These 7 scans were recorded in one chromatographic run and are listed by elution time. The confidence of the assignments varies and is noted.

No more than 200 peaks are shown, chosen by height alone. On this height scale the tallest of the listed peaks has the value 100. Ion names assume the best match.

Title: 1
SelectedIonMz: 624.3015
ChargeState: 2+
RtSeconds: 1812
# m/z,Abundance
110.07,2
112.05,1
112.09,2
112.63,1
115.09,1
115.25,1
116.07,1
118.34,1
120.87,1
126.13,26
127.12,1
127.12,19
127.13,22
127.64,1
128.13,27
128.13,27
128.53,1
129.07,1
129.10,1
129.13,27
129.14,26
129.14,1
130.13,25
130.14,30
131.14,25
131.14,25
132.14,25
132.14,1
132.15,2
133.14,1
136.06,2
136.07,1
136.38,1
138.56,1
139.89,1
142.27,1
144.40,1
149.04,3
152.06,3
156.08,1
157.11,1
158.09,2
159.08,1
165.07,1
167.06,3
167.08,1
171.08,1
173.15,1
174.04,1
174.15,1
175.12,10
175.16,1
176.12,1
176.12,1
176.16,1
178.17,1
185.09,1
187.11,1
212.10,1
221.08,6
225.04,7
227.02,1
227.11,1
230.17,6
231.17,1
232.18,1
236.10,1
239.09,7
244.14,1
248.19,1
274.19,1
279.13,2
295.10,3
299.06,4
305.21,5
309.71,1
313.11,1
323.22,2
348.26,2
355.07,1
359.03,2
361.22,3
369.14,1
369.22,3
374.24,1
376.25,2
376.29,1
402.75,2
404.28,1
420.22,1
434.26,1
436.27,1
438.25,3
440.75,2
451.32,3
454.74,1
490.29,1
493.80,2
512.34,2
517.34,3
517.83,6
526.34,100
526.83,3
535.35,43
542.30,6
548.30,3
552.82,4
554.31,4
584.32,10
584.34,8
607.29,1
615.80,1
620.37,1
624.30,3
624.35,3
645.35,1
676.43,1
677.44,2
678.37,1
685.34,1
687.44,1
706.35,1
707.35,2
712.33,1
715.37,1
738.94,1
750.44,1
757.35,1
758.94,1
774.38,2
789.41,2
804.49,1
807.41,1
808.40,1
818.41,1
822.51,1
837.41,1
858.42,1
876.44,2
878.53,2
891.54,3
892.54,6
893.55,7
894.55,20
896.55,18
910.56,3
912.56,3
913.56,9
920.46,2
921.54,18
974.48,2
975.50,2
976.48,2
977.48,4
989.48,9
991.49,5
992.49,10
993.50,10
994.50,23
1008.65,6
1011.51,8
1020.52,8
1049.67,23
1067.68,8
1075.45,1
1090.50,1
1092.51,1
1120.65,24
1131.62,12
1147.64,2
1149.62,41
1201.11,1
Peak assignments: 175.12 y(1) +R, 274.19 y(2) +V, 361.22 y(3) +S, 376.25 b(1) +(+304.21)-A, 490.29 b(2) +N, 157.11 y(1)-H2O, 158.09 y(1)-NH3, 774.38 y(7)-H3PO4, 789.41 b(5)-H3PO4, 876.44 b(6)-H3PO4, 975.50 b(7)-H3PO4, 348.26 a(1), 624.30 prec++, 112.09 imm(R-NH3), 305.21 whole tag, 126.13 tag reporter, 127.12 tag reporter, 127.12 tag reporter, 127.13 tag reporter, 128.13 tag reporter, 128.13 tag reporter, 129.13 tag reporter, 129.14 tag reporter, 129.14 tag reporter, 130.13 tag reporter, 130.14 tag reporter, 131.14 tag reporter, 131.14 tag reporter, 132.14 tag reporter, 132.14 tag reporter, 132.15 tag reporter, 133.14 tag reporter, 176.12 y(1) isotope
Proposed sequence: (+304.21)-ANS(+79.97)TESVR
How sure: possible, 55%
Also possible: (+304.21)-ANST(+79.97)ESVR [unlikely, 30%]

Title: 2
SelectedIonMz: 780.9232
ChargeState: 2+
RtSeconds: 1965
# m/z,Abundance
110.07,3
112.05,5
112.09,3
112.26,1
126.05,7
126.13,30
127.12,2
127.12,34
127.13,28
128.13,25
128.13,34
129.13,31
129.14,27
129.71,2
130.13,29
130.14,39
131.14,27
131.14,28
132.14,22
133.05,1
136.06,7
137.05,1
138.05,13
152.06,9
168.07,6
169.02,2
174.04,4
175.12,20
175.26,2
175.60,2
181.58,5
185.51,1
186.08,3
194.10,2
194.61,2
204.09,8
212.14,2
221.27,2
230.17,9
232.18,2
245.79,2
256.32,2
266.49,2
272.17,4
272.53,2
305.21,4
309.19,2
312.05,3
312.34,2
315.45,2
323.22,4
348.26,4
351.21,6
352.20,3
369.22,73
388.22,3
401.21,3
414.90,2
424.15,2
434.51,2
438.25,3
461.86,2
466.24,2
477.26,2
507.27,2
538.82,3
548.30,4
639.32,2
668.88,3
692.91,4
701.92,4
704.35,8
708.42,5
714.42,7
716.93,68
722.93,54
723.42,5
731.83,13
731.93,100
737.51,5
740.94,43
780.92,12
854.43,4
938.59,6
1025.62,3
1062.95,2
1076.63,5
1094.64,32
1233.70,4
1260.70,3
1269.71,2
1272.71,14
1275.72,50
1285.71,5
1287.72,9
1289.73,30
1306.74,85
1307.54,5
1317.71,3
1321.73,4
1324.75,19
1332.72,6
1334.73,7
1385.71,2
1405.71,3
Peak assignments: 175.12 y(1) +R, 272.17 y(2) +P, 369.22 y(3) +P, 737.51 b(1) +(+304.21)-K(+304.21), 938.59 b(3) +SN, 1025.62 b(4) +S, 351.21 y(3)-H2O, 352.20 y(3)-NH3, 438.25 y(4)-H3PO4, 639.32 y(6)-H3PO4, 1094.64 b(5)-H3PO4, 731.93 prec-H3PO4++, 780.92 prec++, 112.09 imm(R-NH3), 305.21 whole tag, 126.13 tag reporter, 127.12 tag reporter, 127.12 tag reporter, 127.13 tag reporter, 128.13 tag reporter, 128.13 tag reporter, 129.13 tag reporter, 129.14 tag reporter, 130.13 tag reporter, 130.14 tag reporter, 131.14 tag reporter, 131.14 tag reporter, 132.14 tag reporter
Proposed sequence: (+304.21)-K(+304.21)SNSS(+79.97)PPR
How sure: confident, 99%
Precursor error: +0.0 ppm
Bonds covered: 6 of 7
Protein: E3 ubiquitin-protein ligase RBBP6 (Rbbp6, P97868)

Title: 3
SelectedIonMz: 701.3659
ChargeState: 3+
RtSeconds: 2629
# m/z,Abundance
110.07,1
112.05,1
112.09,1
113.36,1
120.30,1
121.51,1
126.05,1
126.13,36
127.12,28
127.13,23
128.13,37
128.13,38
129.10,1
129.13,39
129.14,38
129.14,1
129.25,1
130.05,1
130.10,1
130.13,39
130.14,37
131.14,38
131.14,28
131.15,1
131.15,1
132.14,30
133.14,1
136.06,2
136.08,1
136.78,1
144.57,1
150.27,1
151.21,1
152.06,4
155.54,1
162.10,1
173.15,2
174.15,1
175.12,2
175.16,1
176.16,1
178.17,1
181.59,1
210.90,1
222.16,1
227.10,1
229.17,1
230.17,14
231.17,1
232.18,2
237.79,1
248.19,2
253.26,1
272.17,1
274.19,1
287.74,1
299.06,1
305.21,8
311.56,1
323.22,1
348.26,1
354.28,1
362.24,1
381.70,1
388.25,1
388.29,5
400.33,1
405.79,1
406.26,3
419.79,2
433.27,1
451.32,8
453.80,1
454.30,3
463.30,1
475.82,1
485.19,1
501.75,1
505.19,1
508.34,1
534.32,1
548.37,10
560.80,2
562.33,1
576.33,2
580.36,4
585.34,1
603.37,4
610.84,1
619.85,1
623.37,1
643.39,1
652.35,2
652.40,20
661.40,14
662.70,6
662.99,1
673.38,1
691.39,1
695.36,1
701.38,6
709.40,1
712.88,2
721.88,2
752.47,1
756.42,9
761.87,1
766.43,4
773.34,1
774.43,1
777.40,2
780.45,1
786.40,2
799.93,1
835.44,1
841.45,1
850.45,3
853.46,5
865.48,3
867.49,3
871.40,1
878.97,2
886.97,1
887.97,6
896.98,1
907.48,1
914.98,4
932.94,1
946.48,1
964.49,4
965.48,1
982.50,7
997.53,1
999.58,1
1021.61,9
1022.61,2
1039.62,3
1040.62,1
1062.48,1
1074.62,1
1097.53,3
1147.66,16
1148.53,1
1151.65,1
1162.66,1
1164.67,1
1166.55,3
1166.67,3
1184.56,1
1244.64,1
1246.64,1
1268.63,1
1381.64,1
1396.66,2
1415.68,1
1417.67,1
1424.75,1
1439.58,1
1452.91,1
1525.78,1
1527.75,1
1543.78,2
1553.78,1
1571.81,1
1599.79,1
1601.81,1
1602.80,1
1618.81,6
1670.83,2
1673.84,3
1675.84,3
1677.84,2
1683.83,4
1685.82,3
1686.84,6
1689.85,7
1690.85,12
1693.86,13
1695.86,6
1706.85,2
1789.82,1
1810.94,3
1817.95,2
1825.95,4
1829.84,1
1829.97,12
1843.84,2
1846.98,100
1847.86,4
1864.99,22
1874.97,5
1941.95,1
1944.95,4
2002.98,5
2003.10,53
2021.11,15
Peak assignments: 451.32 y(1) +K(+304.21), 580.36 y(2) +E, 709.40 y(3) +E, 766.43 y(4) +G, 853.46 y(5) +S, 982.50 y(6) +E, 1097.53 y(7) +D, 406.26 b(1) +(+304.21)-T, 419.79 b(2)++ +K(+304.21), 560.80 b(4)++ +S(+79.97)D, 761.87 b(8)++, 691.39 y(3)-H2O, 835.44 y(5)-H2O, 964.49 y(6)-H2O, 965.48 y(6)-NH3, 1166.55 y(8)-H3PO4, 799.93 y(9)-H3PO4++, 454.30 b(3)-H3PO4++, 1151.65 b(5)-H3PO4, 576.33 b(5)-H3PO4++, 619.85 b(6)-H3PO4++, 1424.75 b(8)-H3PO4, 712.88 b(8)-H3PO4++, 777.40 b(9)-H3PO4++, 695.36 prec-H2O+++, 305.21 whole tag, 126.13 tag reporter, 127.12 tag reporter, 127.13 tag reporter, 128.13 tag reporter, 128.13 tag reporter, 129.13 tag reporter, 129.14 tag reporter, 129.14 tag reporter, 130.13 tag reporter, 130.14 tag reporter, 131.14 tag reporter, 131.14 tag reporter, 131.15 tag reporter, 131.15 tag reporter, 132.14 tag reporter, 133.14 tag reporter
Proposed sequence: (+304.21)-TK(+304.21)S(+79.97)DESGEEK(+304.21)
How sure: probable, 90%
Precursor error: -0.1 ppm
Bonds covered: 9 of 9
Protein: La-related protein 1 (Larp1, Q6ZQ58)

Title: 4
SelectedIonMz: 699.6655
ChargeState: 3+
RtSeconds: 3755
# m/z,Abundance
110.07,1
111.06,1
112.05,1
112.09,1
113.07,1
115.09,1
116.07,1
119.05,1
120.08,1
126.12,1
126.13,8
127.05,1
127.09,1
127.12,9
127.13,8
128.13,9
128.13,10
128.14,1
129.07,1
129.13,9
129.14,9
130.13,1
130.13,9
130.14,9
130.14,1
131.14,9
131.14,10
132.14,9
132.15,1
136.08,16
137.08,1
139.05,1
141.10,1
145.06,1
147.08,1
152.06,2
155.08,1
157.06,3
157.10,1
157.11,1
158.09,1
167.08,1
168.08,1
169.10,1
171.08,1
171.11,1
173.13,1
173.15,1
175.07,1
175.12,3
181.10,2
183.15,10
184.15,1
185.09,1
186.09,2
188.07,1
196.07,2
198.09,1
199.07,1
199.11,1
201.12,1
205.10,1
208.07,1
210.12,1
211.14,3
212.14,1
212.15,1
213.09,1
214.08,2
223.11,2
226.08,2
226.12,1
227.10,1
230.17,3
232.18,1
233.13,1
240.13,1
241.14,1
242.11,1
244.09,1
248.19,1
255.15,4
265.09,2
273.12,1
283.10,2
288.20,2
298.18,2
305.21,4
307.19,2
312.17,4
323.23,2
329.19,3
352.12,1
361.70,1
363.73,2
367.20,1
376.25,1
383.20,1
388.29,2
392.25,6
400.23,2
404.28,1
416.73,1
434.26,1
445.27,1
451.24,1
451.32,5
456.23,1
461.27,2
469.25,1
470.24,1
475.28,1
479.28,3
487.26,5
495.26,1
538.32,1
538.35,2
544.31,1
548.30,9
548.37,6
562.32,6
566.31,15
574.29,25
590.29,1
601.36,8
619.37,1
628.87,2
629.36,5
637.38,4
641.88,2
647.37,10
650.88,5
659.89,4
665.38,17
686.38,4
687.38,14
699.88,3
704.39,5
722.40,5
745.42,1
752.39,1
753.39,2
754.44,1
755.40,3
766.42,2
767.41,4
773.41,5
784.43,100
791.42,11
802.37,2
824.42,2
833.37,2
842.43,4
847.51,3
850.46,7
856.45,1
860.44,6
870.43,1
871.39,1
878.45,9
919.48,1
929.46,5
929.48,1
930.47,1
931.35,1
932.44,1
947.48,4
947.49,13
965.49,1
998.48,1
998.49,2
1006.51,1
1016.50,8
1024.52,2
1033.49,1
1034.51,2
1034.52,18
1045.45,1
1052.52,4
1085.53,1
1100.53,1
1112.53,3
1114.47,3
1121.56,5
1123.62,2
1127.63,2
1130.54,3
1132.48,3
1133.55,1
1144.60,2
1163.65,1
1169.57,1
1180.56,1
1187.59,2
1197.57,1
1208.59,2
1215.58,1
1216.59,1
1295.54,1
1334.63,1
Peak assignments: 175.12 y(1) +R, 329.19 y(3) +GP, 400.23 y(4) +A, 487.26 y(5) +S, 574.29 y(6) +S, 687.38 y(7) +I, 784.43 y(8) +P, 947.49 y(9) +Y, 1034.52 y(10) +S, 1121.56 y(11) +S, 1208.59 y(12) +S, 392.25 b(1) +(+304.21)-S, 479.28 b(2) +S, 566.31 b(3) +S, 665.38 b(4) +V, 722.40 b(5) +G, 157.11 y(1)-H2O, 158.09 y(1)-NH3, 255.15 y(2)-NH3, 312.17 y(3)-NH3, 383.20 y(4)-NH3, 469.25 y(5)-H2O, 470.24 y(5)-NH3, 766.42 y(8)-H2O, 767.41 y(8)-NH3, 929.48 y(9)-H2O, 1334.63 y(14)-H3PO4, 461.27 b(2)-H2O, 548.30 b(3)-H2O, 647.37 b(4)-H2O, 704.39 b(5)-H2O, 791.42 b(6)-H3PO4, 871.39 b(6)-H2O, 878.45 b(7)-H3PO4, 965.49 b(8)-H3PO4, 1045.45 b(8)-H2O, 1052.52 b(9)-H3PO4, 1132.48 b(9)-H2O, 1215.58 b(10)-H3PO4, 1295.54 b(10)-H2O, 538.32 a(3), 637.38 a(4), 127.09 internal-GP-CO, 129.07 internal-AG, 147.08 internal-SS-CO, 155.08 internal-GP, 157.06 internal-SS-H2O, 157.10 internal-VG, 173.13 internal-IS-CO, 175.07 internal-SS, 183.15 internal-PI-CO, 201.12 internal-IS, 211.14 internal-PI, 226.12 internal-AGP, 298.18 internal-PIS, 112.09 imm(R-NH3), 136.08 imm(Y), 305.21 whole tag, 126.12 tag reporter, 126.13 tag reporter, 127.12 tag reporter, 127.13 tag reporter, 128.13 tag reporter, 128.13 tag reporter, 128.14 tag reporter, 129.13 tag reporter, 129.14 tag reporter, 130.13 tag reporter, 130.13 tag reporter, 130.14 tag reporter, 130.14 tag reporter, 131.14 tag reporter, 131.14 tag reporter, 132.14 tag reporter, 132.15 tag reporter, 137.08 imm(Y) isotope, 184.15 internal-PI-CO isotope, 212.15 internal-PI isotope, 1216.59 b(10)-H3PO4 isotope
Proposed sequence: (+304.21)-SSSVGS(+79.97)SSSYPISSAGPR
How sure: probable, 95%
Precursor error: -0.1 ppm
Bonds covered: 16 of 17
Protein: Plectin (Plec, Q9QXS1)

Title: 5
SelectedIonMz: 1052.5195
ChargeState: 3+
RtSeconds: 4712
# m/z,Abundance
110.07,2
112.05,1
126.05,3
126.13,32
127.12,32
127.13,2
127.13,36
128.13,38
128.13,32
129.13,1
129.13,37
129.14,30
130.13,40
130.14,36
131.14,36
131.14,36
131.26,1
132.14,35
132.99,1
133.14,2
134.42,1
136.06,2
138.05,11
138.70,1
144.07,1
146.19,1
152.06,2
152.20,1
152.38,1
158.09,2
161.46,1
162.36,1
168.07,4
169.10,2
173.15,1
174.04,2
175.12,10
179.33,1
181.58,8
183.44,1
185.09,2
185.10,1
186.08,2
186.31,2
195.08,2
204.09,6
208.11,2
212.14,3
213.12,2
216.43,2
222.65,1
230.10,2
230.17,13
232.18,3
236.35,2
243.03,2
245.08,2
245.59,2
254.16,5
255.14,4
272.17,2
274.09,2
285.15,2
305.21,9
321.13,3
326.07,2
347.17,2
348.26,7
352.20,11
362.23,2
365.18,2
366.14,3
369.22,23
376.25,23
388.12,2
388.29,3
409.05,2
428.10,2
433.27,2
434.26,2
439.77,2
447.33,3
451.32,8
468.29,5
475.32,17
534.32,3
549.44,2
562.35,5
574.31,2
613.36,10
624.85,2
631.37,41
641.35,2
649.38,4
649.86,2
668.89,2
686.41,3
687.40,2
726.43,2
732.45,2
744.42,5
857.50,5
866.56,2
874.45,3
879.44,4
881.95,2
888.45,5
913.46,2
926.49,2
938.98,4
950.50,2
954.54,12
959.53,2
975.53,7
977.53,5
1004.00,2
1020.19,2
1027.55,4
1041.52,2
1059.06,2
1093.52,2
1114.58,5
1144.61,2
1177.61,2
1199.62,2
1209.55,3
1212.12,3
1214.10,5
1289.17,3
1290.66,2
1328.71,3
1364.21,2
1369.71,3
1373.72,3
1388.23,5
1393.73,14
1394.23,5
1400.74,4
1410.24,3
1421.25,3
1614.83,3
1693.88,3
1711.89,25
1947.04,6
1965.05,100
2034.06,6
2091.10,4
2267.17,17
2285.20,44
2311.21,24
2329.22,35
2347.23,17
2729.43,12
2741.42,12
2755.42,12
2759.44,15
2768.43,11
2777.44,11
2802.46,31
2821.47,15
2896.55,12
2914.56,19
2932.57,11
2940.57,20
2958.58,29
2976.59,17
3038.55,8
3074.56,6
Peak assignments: 175.12 y(1) +R, 272.17 y(2) +P, 369.22 y(3) +P, 468.29 y(4) +V, 1027.55 y(10), 1114.58 y(11) +S, 1328.71 y(13) +TI, 1614.83 y(17), 1711.89 y(18) +P, 1965.05 y(20) +PR, 1214.10 y(24)++, 376.25 b(1) +(+304.21)-A, 475.32 b(2) +V, 562.35 b(3) +S, 158.09 y(1)-NH3, 254.16 y(2)-H2O, 255.14 y(2)-NH3, 352.20 y(3)-NH3, 1693.88 y(18)-H2O, 1947.04 y(20)-H2O, 2034.06 y(21)-H3PO4, 2329.22 y(24)-H3PO4, 631.37 b(4)-H3PO4, 1093.52 b(8)-H3PO4, 348.26 a(1), 447.33 a(2), 305.21 whole tag, 126.13 tag reporter, 127.12 tag reporter, 127.13 tag reporter, 127.13 tag reporter, 128.13 tag reporter, 128.13 tag reporter, 129.13 tag reporter, 129.13 tag reporter, 129.14 tag reporter, 130.13 tag reporter, 130.14 tag reporter, 131.14 tag reporter, 131.14 tag reporter, 132.14 tag reporter, 133.14 tag reporter
Proposed sequence: (+304.21)-AVSS(+79.97)PPTS(+79.97)PRPGSAATISSSASNIVPPR
How sure: probable, 95%
Precursor error: -0.6 ppm
Bonds covered: 14 of 27
Protein: Signal recognition particle subunit SRP72 (Srp72, F8VQC1)

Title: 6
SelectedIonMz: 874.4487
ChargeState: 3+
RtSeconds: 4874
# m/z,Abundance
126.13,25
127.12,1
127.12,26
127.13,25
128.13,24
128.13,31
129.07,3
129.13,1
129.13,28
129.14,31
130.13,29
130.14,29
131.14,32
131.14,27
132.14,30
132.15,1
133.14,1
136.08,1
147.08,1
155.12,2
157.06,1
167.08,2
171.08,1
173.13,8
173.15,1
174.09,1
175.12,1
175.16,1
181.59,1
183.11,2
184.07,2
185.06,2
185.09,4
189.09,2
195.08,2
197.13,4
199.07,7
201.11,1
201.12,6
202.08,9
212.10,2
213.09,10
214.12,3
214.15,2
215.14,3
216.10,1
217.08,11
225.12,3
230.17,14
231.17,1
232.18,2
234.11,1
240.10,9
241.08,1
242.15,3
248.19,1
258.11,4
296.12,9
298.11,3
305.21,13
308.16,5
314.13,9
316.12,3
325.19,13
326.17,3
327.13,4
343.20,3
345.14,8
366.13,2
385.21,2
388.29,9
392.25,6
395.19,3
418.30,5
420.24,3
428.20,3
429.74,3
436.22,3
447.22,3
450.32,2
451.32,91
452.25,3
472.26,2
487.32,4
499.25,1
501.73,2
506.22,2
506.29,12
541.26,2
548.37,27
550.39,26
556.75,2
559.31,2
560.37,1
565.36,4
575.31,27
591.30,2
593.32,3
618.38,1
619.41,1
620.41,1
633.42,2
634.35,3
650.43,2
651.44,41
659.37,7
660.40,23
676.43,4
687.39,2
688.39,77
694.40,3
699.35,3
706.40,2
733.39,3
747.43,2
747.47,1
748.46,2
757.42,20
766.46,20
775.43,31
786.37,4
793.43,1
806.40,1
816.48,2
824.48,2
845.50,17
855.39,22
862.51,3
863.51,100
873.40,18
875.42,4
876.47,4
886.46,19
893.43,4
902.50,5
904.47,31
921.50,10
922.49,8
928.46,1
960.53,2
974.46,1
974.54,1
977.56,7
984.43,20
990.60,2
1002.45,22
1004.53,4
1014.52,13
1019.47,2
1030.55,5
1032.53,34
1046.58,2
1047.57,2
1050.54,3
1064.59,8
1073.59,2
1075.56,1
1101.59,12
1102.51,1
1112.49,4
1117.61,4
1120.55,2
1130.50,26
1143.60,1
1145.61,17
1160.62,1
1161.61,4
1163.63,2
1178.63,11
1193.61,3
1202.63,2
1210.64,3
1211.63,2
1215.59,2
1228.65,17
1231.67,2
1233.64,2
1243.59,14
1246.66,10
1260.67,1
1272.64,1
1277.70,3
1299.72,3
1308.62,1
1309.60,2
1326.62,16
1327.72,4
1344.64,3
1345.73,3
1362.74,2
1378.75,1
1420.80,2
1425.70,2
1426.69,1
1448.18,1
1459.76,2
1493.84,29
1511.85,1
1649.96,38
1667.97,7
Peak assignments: 451.32 y(1) +K(+304.21), 550.39 y(2) +V, 651.44 y(3) +T, 766.46 y(4) +D, 863.51 y(5) +P, 977.56 y(6) +N, 1064.59 y(7) +S, 1178.63 y(8) +N, 1277.70 y(9) +V, 1378.75 y(10) +T, 392.25 b(1) +(+304.21)-S, 506.29 b(2) +N, 786.37 b(4) +S(+79.97)L, 1002.45 b(6) +SE, 1130.50 b(7) +Q, 1243.59 b(8) +L, 1344.64 b(9) +T, 633.42 y(3)-H2O, 845.50 y(5)-H2O, 960.53 y(6)-NH3, 1046.58 y(7)-H2O, 1047.57 y(7)-NH3, 1160.62 y(8)-H2O, 1161.61 y(8)-NH3, 1260.67 y(9)-NH3, 575.31 b(3)-H3PO4, 688.39 b(4)-H3PO4, 775.43 b(5)-H3PO4, 855.39 b(5)-H2O, 904.47 b(6)-H3PO4, 984.43 b(6)-H2O, 1032.53 b(7)-H3PO4, 1112.49 b(7)-H2O, 1145.61 b(8)-H3PO4, 1246.66 b(9)-H3PO4, 1326.62 b(9)-H2O, 1345.73 b(10)-H3PO4, 1425.70 b(10)-H2O, 1459.76 b(11)-H3PO4, 974.46 a(6), 1102.51 a(7), 1215.59 a(8), 173.13 internal-LS-CO, 174.09 internal-NS-CO, 183.11 internal-LS-H2O, 184.07 internal-NS-H2O, 185.09 internal-PD-CO, 189.09 internal-SE-CO, 197.13 internal-LT-H2O, 199.07 internal-SE-H2O, 201.12 internal-LS, 202.08 internal-NS, 212.10 internal-NP, 213.09 internal-PD, 214.12 internal-VN, 214.15 internal-QL-CO, 215.14 internal-LT, 217.08 internal-SE, 240.10 internal-EQ-H2O, 242.15 internal-QL, 258.11 internal-EQ, 296.12 internal-PDT-H2O, 298.11 internal-NSN-H2O, 314.13 internal-PDT, 316.12 internal-NSN, 325.19 internal-QLT-H2O, 327.13 internal-NPD, 343.20 internal-QLT, 345.14 internal-SEQ, 305.21 whole tag, 126.13 tag reporter, 127.12 tag reporter, 127.12 tag reporter, 127.13 tag reporter, 128.13 tag reporter, 128.13 tag reporter, 129.13 tag reporter, 129.13 tag reporter, 129.14 tag reporter, 130.13 tag reporter, 130.14 tag reporter, 131.14 tag reporter, 131.14 tag reporter, 132.14 tag reporter, 132.15 tag reporter, 133.14 tag reporter, 1426.69 b(10)-H2O isotope
Proposed sequence: (+304.21)-SNS(+79.97)LSEQLTVNSNPDTVK(+304.21)
How sure: confident, 98%
Precursor error: +0.0 ppm
Bonds covered: 15 of 17
Protein: FK506-binding protein 15 (Fkbp15, Q6P9Q6)

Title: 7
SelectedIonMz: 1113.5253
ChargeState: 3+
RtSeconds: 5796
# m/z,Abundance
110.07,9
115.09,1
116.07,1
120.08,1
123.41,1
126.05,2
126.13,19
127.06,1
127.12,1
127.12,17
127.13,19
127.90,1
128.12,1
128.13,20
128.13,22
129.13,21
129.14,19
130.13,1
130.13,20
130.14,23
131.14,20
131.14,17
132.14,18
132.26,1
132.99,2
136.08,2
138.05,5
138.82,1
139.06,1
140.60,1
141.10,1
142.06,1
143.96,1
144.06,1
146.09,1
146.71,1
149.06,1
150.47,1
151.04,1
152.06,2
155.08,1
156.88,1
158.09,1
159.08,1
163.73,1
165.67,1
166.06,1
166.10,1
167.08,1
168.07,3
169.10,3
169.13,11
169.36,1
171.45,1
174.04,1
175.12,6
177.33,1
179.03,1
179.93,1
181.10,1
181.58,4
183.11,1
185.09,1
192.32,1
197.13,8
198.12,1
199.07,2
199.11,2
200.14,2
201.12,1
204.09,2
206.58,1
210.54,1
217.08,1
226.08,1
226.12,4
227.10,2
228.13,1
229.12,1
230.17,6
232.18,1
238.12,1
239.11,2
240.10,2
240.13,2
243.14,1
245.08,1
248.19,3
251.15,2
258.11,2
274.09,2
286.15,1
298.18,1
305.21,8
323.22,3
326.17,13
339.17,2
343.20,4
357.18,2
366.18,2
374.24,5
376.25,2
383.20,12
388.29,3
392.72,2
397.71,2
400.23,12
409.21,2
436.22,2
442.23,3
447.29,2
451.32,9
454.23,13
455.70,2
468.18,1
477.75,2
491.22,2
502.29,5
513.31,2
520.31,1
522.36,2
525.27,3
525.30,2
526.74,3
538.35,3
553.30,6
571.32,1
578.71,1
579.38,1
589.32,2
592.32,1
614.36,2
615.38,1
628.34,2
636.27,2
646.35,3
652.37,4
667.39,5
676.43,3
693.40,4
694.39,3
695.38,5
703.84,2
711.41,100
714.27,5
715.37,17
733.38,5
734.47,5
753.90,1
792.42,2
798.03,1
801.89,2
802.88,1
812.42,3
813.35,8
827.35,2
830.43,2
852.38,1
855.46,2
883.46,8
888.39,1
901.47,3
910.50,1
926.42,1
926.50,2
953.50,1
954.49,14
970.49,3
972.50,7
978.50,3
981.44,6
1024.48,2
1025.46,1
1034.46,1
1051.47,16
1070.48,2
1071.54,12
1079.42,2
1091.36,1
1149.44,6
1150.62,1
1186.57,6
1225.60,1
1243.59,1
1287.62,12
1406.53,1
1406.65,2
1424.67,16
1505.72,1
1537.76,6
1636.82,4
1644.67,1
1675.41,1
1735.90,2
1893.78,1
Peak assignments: 175.12 y(1) +R, 400.23 y(3) +PQ, 513.31 y(4) +L, 614.36 y(5) +T, 711.41 y(6) +P, 883.46 y(8) +GD, 442.23 y(8)++, 970.49 y(9) +S, 1071.54 y(10) +T, 1186.57 y(11) +D, 1287.62 y(12) +T, 1424.67 y(13) +H, 1537.76 y(14) +I, 1636.82 y(15) +V, 1735.90 y(16) +V, 1079.42 b(7), 158.09 y(1)-NH3, 286.15 y(2)-NH3, 383.20 y(3)-NH3, 693.40 y(6)-H2O, 694.39 y(6)-NH3, 1406.65 y(13)-H2O, 703.84 y(13)-H2O++, 502.29 b(2)-H3PO4, 589.32 b(3)-H3PO4, 646.35 b(4)-H3PO4, 813.35 b(5)-H3PO4, 981.44 b(7)-H3PO4, 141.10 internal-PA-CO, 169.10 internal-PA, 169.13 internal-PV-CO, 181.10 internal-PT-H2O, 197.13 internal-PV, 198.12 internal-PQ-CO, 199.07 internal-TD-H2O, 199.11 internal-PT, 200.14 internal-QV-CO, 201.12 internal-VE-CO, 217.08 internal-TD, 226.12 internal-PQ, 228.13 internal-QV, 229.12 internal-VE, 239.11 internal-HT, 240.10 internal-EQ-H2O, 240.13 internal-PAA, 251.15 internal-IH, 258.11 internal-EQ, 326.17 internal-PVE, 339.17 internal-VEQ-H2O, 357.18 internal-VEQ, 454.23 internal-PVEQ, 553.30 internal-PVEQV, 652.37 internal-PVEQVV, 110.07 imm(H), 305.21 whole tag, 126.13 tag reporter, 127.12 tag reporter, 127.12 tag reporter, 127.13 tag reporter, 128.12 tag reporter, 128.13 tag reporter, 128.13 tag reporter, 129.13 tag reporter, 129.14 tag reporter, 130.13 tag reporter, 130.13 tag reporter, 130.14 tag reporter, 131.14 tag reporter, 131.14 tag reporter, 132.14 tag reporter
Proposed sequence: (+304.21)-S(+79.97)QSGS(+79.97)PAAPVEQVVIHTDTSGDPTLPQR
How sure: likely, 80%
Also possible: (+304.21)-SQS(+79.97)GS(+79.97)PAAPVEQVVIHTDTSGDPTLPQR [unlikely, 15%]
Protein: Mediator of DNA damage checkpoint protein 1 (Mdc1, Q5PSV9)

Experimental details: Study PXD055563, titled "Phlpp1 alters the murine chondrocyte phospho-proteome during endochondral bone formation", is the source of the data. Organism of origin: Mus musculus. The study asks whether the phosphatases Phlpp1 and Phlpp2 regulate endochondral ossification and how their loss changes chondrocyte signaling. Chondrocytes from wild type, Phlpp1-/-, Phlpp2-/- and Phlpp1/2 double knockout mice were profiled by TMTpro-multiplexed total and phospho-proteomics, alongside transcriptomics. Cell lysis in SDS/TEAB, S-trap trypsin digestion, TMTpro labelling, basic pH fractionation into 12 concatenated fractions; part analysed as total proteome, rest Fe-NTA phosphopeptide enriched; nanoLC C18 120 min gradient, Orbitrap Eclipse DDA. Recorded for this sample: material: chondrocytes; extract: phosphopeptide enriched (Fe-NTA); fraction: 05. Digested with trypsin.